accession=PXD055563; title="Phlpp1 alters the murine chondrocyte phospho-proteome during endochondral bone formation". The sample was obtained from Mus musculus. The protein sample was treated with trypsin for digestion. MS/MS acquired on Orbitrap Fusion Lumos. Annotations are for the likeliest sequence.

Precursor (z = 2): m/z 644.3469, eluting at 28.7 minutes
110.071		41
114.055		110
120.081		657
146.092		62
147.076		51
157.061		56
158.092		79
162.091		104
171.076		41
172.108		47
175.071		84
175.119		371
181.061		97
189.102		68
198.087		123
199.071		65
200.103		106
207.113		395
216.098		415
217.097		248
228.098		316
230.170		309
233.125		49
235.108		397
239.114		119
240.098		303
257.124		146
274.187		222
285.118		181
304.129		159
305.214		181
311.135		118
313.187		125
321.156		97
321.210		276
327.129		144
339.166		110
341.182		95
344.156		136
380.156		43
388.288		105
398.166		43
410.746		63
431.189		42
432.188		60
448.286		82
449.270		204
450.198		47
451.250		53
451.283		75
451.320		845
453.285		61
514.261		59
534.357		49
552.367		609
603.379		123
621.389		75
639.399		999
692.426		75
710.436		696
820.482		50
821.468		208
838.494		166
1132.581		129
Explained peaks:
y1: 451.320
y2: 552.367
y3: 639.399
y4: 710.436
y5: 838.494
b2: 235.108
b4: 450.198
y2-18: 534.357
y3-18: 621.389
y4-18: 692.426
y5-18: 820.482
y5-17: 821.468
y5-18^2+: 410.746
b2-18: 217.097
b3-18: 304.129
b4-18: 432.188
a2: 207.113
internal SS-28: 147.076
internal SS-18: 157.061
internal QA-28: 172.108
internal SS: 175.071
internal SQ-18: 198.087
internal QA: 200.103
internal SQ: 216.098
internal QQ: 257.124
internal SQQ: 344.156
internal SSQQ: 431.189
immonium F: 120.081
tag ion: 305.214
Potential peptides: {"FSSQQASTK[TMTpro]": "very strong, 99%"}
Modifications: a TMTpro tag on K9 | Formula: C49[13C]7H91N13[15N]2O19 | Mass error: +0.1 ppm | Backbone bonds with an ion: 6 of 8 | From protein: PC4 and SFRS1-interacting protein (Psip1, Q99JF8) | Protein's organism: Mus musculus | Observed mass: 1286.679 Da